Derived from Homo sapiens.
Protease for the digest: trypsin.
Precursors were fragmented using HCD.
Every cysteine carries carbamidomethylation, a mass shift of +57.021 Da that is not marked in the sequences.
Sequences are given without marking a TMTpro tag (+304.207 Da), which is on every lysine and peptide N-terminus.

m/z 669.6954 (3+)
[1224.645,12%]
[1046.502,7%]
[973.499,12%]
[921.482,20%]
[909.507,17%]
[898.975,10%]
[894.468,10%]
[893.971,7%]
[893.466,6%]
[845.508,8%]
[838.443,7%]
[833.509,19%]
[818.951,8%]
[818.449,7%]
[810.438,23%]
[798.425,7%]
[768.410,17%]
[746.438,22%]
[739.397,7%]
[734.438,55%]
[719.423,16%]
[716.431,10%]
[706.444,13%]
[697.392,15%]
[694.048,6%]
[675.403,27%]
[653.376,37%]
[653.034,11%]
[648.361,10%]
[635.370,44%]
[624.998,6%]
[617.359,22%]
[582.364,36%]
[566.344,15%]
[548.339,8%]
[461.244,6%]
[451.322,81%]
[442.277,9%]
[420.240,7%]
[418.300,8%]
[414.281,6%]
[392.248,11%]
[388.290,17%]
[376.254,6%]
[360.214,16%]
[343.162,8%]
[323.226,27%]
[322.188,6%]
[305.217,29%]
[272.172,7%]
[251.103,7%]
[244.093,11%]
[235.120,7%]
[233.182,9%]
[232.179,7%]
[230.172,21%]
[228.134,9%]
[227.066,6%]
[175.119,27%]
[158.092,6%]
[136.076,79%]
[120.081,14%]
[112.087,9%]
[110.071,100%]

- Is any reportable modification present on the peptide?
  Yes. Modification(s): oxidation on M1.

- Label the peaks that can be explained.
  {"y1": 451.32, "y2": 582.36, "y3": 719.42, "y3++": 360.21, "y5": 921.48, "y5++": 461.24, "b4": 739.40, "b5": 810.44, "b6": 973.50, "b4-CH4SO": 675.40, "b5-CH4SO": 746.44, "b6-CH4SO": 909.51, "b9-CH4SO": 1224.65, "precursor-CH4SO+++": 648.36, "H immonium": 110.07, "Y immonium": 136.08, "intact tag": 305.22}

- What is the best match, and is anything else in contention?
  1) M[Oxidation]LSSAYISDHMK	90%

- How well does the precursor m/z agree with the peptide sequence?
  The calculated m/z equals 669.6893; accordingly, the error equals +9.0 ppm.